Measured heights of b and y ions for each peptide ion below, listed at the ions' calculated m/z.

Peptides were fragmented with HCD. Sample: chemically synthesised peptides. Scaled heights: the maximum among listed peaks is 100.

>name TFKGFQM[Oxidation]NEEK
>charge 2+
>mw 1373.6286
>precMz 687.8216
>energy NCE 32
mz	Relative [%]	annotation
147.1128	22	y1
249.1234	19	b2
276.1554	19	y2
377.2183	6	b3
405.1980	5	y3
434.2398	13	b4
485.7262	1	b8^2
519.2409	15	y4
550.2475	3	b9^2
563.7635	97	y9^2
581.3082	9	b5
637.2977	18	y10^2
666.2763	17	y5
709.3668	5	b6
794.3349	13	y6
941.4033	16	y7
970.4451	2	b8
998.4247	100	y8
1099.4877	4	b9
1126.5198	34	y9
1228.5303	3	b10
$$$$

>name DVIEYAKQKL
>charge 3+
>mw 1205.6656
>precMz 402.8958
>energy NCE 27
mz	Relative [%]	annotation
132.1019	11	y1
215.1026	15	b2
260.1969	5	y2
328.1867	1	b3
375.7291	16	y6^2
388.2554	3	y3
440.2504	36	y7^2
496.7924	100	y8^2
516.3504	5	y4
546.3266	3	y9^2
587.3875	9	y5
750.4509	29	y6
879.4935	13	y7
$$$$

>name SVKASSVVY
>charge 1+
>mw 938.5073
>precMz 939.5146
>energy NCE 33
mz	Relative [%]	annotation
187.1077	11	b2
281.1496	6	y2
315.2027	15	b3
386.2398	79	b4
473.2718	100	b5
560.3038	23	b6
659.3723	44	b7
753.4141	17	y7
758.4407	20	b8
$$$$

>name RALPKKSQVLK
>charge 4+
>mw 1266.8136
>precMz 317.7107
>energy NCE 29
mz	Relative [%]	annotation
147.1128	27	y1
228.1455	100	b2
260.1969	18	y2
309.8710	22	y8^3
341.2296	47	b3
347.7398	5	b6^2
351.7291	4	y6^2
359.2653	6	y3
391.2558	5	b7^2
415.7766	16	y7^2
464.3029	19	y8^2
487.3239	3	y4
504.8193	8	b9^2
566.3773	8	b5
574.3559	12	y5
694.4722	2	b6
702.4509	19	y6
781.5043	4	b7
830.5458	8	y7
$$$$

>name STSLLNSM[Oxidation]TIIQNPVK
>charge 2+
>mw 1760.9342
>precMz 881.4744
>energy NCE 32
mz	Relative [%]	annotation
147.1128	24	y1
189.0870	28	b2
246.1812	6	y2
276.1190	51	b3
343.2340	91	y3
389.2031	49	b4
457.2769	75	y4
502.2871	17	b5
585.3355	74	y5
698.4196	93	y6
703.3621	6	b7
811.5036	42	y7
912.5513	69	y8
1059.5867	33	y9
1146.6188	67	y10
1260.6616	100	y11
1373.7457	38	y12
$$$$

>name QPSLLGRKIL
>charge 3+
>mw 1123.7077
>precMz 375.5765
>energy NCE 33
mz	Relative [%]	annotation
132.1019	100	y1
245.1860	9	y2
293.7054	13	y5^2
350.2474	30	y6^2
373.2809	4	y3
406.7895	10	y7^2
440.7718	10	b8^2
450.3055	13	y8^2
497.3138	32	b9^2
529.3820	4	y4
586.4035	86	y5
699.4875	98	y6
812.5717	7	y7
899.6036	13	y8
$$$$

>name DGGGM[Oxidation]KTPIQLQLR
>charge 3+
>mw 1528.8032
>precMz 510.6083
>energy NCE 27
mz	Relative [%]	annotation
173.0557	11	b2
175.1190	5	y1
208.6344	1	y3^2
230.0771	4	b3
265.1765	4	y4^2
287.0986	2	b4
288.2030	7	y2
329.2057	4	y5^2
332.1420	7	b7^2
380.6683	14	b8^2
416.2616	23	y3
434.1340	2	b5
434.2742	12	y7^2
437.2104	3	b9^2
484.7980	2	y8^2
501.2397	6	b10^2
529.3456	59	y4
548.8455	5	y9^2
557.7817	1	b11^2
562.2290	4	b6
621.8110	1	b12^2
622.3632	6	y10^2
650.8739	9	y11^2
657.4042	100	y5
663.2767	35	b7
678.3530	1	b13^2
679.3846	15	y12^2
707.8954	2	y13^2
760.3294	1	b8
770.4883	7	y6
867.5411	14	y7
873.4135	12	b9
968.5887	3	y8
1001.4720	3	b10
1096.6837	1	y9
1114.5562	1	b11
$$$$

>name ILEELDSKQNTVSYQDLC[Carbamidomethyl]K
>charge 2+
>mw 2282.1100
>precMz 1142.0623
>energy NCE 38
mz	Relative [%]	annotation
147.1128	13	y1
227.1754	76	b2
307.1435	100	y2
356.2180	31	b3
420.2275	29	y3
485.2606	30	b4
535.2545	33	y4
663.3130	16	y5
826.3763	23	y6
913.4084	26	y7
1012.4768	7	y8
1056.5571	10	b9
1355.6260	6	y11
$$$$

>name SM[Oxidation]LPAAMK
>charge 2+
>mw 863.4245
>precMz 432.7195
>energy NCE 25
mz	Relative [%]	annotation
147.1128	10	y1
235.0747	65	b2
259.1438	1	y5^2
278.1533	5	y2
315.6858	1	y6^2
348.1588	16	b3
349.1904	6	y3
389.2035	7	y7^2
420.2275	5	y4
517.2803	95	y5
587.2858	1	b6
630.3643	100	y6
777.3997	1	y7
$$$$

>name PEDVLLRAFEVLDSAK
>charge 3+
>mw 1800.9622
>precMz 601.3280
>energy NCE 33
mz	Relative [%]	annotation
147.1128	20	y1
218.1499	9	y2
227.1026	32	b2
305.1819	27	y3
342.1296	25	b3
412.2372	4	b7^2
420.2089	8	y4
441.1980	8	b4
447.7558	2	b8^2
521.2900	2	b9^2
533.2930	9	y5
554.2820	4	b5
568.3090	6	y10^2
585.8113	14	b10^2
624.8510	11	y11^2
632.3614	7	y6
635.3455	8	b11^2
681.3930	25	y12^2
730.9272	30	y13^2
749.4010	8	b13^2
761.4039	5	y7
788.4407	100	y14^2
823.4672	2	b7
852.9620	98	y15^2
894.5043	2	b8
908.4724	2	y8
979.5095	4	y9
1170.6154	4	b10
1269.6837	3	b11
$$$$

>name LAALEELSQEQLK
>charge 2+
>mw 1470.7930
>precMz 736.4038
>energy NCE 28
mz	Relative [%]	annotation
147.1128	18	y1
185.1284	70	b2
256.1656	100	b3
260.1969	13	y2
369.2496	16	b4
388.2554	11	y3
498.2922	12	b5
517.2980	19	y4
552.2826	2	y9^2
608.8246	6	y10^2
627.3348	20	b6
644.3432	5	y11^2
645.3566	23	y5
679.8618	3	y12^2
732.3887	76	y6
740.4189	7	b7
827.4509	4	b8
845.4727	46	y7
955.5095	2	b9
974.5153	58	y8
1084.5521	2	b10
1103.5579	71	y9
1212.6107	3	b11
1216.6420	24	y10
1287.6791	24	y11
1325.6947	2	b12
1358.7162	5	y12
$$$$

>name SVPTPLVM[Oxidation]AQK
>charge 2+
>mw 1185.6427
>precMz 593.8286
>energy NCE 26
mz	Relative [%]	annotation
147.1128	1	y1
187.1077	7	b2
275.1714	1	y2
284.1605	1	b3
346.2085	1	y3
385.2082	1	b4
401.7282	38	y7^2
452.2520	4	y8^2
493.2439	2	y4
500.7784	100	y9^2
550.3126	1	y10^2
592.3123	2	y5
705.3964	1	y6
802.4492	47	y7
903.4968	3	y8
1000.5496	17	y9
$$$$